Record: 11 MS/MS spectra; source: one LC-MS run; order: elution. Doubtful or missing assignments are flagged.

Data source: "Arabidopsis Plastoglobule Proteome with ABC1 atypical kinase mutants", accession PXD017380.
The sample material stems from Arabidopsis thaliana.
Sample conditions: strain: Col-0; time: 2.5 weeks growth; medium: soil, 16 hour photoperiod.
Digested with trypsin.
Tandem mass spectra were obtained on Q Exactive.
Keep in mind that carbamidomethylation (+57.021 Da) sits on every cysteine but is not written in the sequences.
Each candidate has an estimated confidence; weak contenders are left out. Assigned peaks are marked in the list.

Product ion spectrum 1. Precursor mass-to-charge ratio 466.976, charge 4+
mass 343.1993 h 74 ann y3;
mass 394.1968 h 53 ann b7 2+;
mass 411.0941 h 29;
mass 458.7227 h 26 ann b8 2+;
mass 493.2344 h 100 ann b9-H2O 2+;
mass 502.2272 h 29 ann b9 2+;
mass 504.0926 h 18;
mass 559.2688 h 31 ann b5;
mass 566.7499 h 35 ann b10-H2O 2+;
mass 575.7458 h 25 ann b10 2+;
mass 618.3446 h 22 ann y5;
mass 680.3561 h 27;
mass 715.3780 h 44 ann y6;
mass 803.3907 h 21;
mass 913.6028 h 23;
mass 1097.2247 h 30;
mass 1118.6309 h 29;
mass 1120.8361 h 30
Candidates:
1. HVGHQIDESM(+15.99)PQFPAR | 0.90
Matched intensity: 68%
Cleavages seen: 7 of 15
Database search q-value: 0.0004

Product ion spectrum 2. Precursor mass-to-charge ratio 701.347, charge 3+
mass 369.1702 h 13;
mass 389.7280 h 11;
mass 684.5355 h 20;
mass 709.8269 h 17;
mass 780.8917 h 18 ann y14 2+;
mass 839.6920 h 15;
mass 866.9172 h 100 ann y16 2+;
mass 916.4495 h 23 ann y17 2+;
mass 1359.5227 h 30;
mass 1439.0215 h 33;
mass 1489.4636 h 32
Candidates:
1. VGNVGDAM(+15.99)DIDKEVGRPGEK | 0.60

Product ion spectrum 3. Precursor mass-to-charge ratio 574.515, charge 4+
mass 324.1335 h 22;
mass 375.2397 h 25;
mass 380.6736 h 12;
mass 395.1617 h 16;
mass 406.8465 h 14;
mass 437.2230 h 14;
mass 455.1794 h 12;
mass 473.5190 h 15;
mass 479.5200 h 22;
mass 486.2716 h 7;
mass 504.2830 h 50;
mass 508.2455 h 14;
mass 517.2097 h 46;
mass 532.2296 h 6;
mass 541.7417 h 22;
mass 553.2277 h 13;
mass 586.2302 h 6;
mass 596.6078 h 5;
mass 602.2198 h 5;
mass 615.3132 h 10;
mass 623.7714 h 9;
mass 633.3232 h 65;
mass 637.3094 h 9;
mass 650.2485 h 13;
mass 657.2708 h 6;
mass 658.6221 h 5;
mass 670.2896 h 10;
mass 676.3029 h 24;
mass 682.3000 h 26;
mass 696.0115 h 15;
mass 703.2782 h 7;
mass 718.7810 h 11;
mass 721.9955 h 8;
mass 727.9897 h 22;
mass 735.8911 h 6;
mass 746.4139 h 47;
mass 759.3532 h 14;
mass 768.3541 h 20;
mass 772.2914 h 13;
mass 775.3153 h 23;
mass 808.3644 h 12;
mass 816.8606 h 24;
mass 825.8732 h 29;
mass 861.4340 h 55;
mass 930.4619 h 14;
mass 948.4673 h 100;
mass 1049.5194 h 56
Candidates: none found

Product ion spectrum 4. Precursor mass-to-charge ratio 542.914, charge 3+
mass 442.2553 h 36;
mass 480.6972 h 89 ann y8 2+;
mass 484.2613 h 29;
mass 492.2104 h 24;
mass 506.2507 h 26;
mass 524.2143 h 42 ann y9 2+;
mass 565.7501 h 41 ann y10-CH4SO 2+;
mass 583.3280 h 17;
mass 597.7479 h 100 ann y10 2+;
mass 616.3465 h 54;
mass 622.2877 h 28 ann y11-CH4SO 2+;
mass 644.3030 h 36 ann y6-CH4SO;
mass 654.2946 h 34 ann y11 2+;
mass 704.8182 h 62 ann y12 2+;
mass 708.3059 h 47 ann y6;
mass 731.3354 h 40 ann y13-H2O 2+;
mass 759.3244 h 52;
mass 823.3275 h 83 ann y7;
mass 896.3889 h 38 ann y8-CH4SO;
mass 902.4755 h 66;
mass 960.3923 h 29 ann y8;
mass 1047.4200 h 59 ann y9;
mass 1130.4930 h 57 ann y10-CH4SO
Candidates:
1. FATIFSHDSDSM(+15.99)PR | 0.99
Matched intensity: 72%
Cleavages seen: 7 of 13
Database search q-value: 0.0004

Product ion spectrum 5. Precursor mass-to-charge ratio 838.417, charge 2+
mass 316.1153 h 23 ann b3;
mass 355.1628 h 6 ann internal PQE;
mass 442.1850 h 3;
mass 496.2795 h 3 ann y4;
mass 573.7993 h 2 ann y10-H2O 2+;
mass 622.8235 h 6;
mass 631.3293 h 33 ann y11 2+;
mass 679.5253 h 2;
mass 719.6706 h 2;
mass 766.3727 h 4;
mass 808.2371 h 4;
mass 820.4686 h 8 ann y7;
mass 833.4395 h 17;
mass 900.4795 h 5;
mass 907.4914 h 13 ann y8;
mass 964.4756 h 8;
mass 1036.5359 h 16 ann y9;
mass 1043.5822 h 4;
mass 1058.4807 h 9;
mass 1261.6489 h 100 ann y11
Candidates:
1. EDAVPQESPNISYVK | 0.90
Matched intensity: 76%
Cleavages seen: 6 of 14
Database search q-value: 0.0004

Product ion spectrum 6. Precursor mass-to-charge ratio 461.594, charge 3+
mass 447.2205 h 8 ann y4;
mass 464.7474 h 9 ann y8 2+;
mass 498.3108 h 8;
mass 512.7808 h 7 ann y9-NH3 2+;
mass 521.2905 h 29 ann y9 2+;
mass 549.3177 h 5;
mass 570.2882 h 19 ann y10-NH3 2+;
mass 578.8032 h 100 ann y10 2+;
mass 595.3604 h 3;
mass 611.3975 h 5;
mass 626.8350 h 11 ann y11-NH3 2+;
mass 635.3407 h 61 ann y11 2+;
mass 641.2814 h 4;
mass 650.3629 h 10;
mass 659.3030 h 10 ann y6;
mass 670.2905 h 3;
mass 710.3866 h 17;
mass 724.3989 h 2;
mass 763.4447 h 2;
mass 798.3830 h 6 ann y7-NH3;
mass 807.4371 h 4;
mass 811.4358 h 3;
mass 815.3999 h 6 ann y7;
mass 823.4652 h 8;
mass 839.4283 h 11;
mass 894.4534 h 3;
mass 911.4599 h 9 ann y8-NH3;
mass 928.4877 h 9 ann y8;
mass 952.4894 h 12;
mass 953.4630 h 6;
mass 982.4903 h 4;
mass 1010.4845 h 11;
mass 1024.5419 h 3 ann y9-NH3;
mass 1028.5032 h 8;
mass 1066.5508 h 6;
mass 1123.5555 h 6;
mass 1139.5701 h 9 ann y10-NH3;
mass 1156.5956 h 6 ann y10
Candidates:
1. ILDLLRPDENGK | 0.99
Matched intensity: 68%
Cleavages seen: 7 of 11
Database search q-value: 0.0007

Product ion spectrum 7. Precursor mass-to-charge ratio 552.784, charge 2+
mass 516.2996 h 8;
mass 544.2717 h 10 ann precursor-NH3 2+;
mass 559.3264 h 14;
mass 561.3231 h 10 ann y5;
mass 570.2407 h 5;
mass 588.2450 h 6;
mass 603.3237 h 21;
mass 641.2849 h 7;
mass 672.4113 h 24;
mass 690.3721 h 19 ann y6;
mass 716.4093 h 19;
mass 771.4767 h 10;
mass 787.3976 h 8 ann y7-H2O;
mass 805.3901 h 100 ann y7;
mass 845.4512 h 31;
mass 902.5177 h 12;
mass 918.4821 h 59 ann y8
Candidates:
1. WLDEELTAK | 0.90
Matched intensity: 57%
Cleavages seen: 4 of 8

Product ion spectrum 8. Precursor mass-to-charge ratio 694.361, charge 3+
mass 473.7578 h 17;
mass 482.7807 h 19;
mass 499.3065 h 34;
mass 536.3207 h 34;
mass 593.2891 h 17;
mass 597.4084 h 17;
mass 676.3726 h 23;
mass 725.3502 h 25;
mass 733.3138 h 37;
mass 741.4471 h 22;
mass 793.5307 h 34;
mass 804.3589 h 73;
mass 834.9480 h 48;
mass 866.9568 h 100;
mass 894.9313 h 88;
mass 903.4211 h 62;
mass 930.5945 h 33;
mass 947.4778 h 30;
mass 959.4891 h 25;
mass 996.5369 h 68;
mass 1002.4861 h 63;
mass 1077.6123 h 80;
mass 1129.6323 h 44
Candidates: not identified

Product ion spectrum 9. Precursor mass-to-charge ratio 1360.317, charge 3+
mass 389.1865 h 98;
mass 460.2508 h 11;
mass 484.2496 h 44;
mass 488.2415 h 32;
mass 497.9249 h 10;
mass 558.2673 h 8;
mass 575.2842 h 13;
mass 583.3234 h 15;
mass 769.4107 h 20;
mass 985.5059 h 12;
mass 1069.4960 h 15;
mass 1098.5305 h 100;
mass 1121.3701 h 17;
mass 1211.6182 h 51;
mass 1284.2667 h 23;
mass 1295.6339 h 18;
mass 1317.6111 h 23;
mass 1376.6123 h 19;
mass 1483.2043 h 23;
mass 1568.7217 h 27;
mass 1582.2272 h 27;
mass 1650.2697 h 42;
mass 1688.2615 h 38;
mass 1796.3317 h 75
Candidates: unassigned

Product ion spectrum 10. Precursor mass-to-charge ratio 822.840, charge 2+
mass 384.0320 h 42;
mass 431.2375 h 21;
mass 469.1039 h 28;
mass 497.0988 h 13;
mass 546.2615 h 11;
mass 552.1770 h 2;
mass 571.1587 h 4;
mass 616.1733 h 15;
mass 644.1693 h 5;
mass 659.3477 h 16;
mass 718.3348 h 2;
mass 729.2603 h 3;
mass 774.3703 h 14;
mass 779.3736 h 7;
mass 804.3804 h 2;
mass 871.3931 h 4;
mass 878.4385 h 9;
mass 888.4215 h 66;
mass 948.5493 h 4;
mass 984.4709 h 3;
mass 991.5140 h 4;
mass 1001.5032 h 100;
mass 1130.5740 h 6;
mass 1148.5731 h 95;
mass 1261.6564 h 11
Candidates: none found

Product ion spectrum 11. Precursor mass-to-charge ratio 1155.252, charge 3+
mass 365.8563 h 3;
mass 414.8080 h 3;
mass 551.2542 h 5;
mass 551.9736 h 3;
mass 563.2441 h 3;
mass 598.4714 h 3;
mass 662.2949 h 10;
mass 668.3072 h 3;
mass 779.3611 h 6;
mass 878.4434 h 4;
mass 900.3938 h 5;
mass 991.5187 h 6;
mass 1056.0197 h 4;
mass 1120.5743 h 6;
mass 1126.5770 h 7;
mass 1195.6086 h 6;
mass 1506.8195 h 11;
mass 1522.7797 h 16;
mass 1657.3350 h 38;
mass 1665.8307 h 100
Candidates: unidentified